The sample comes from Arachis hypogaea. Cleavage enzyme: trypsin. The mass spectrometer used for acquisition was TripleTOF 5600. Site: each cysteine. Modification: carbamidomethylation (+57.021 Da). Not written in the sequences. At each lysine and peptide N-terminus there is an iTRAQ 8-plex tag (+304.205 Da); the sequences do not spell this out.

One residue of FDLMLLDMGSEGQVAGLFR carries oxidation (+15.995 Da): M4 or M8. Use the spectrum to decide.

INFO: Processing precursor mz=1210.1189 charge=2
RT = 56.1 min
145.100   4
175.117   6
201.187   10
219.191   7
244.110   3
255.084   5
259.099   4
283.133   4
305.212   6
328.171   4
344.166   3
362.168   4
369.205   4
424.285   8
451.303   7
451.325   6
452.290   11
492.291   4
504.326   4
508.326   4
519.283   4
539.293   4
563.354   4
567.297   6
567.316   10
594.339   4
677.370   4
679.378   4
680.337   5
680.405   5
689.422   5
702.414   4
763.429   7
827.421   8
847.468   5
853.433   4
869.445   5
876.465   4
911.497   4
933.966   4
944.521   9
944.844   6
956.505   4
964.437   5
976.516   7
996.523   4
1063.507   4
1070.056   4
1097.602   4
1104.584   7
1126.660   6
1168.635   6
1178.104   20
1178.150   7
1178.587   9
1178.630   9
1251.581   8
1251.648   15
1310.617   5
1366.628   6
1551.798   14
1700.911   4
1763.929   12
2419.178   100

M4 bears the modification, and the peptide is FDLM[Oxidation]LLDMGSEGQVAGLFR. A modification at M4 accounts for b4 at 827.421, b7 at 1168.635 and y12 at 1251.648, whereas one at M8 does not.

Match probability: 99%
Ions assigned: 1178.104 = parent-CH4SO^2, 1251.648 = y12, 452.290 = b1, 567.316 = b2, 1178.587 = parent-CH4SO^2 isotope, 424.285 = a1, 827.421 = b4, 763.429 = b4-CH4SO, 976.516 = y9, 175.117 = y1, 1168.635 = b7, 305.212 = tag ion, 1366.628 = y13, 680.405 = b3, 847.468 = y8, 539.293 = a2, 492.291 = y4